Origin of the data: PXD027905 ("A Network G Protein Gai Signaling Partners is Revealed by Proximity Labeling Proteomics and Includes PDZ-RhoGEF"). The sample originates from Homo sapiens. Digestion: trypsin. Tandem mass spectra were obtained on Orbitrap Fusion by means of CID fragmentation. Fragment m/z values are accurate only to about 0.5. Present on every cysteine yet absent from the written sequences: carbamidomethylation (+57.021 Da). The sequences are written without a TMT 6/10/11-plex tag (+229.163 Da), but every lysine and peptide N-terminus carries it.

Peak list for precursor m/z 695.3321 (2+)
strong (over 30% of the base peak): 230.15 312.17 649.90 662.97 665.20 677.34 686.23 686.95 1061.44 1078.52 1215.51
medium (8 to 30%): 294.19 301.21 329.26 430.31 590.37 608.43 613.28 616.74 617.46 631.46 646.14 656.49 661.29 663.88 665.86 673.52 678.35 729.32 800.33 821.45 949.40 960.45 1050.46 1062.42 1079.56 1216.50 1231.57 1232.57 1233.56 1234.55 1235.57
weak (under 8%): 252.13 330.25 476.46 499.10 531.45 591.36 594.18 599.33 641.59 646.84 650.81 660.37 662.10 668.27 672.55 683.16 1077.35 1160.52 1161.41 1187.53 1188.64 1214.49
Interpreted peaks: y2 (312.17) | y5 (729.32) | y6 (800.33) | y7 (960.45) | y8 (1061.44) | y8++ (531.45) | b1 (329.26) | b2 (430.31) | b3 (590.37) | b4 (661.29) | b5 (821.45) | b6 (949.40) | b7 (1078.52) | b8 (1215.51) | b8++ (608.43) | y2-H2O (294.19) | a1 (301.21) | a7 (1050.46) | a8 (1187.53) | prec-H2O++ (686.23) | b3 iso1 (591.36) | b4 iso1 (662.10) | y8 iso1 (1062.42) | b7 iso1 (1079.56) | b8 iso1 (1216.50)
Best match: VTCACQEHR - secure
Modifications: only the fixed ones; Formula: C52[13C]4H93N18[15N]O18S2; Mass error: +0.3 ppm; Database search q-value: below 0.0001; Protein: Ras-related protein Rab-34 (RAB34, Q9BZG1); Residues: 36-44; Taxon: Homo sapiens; Precursor neutral mass: 1388.650 Da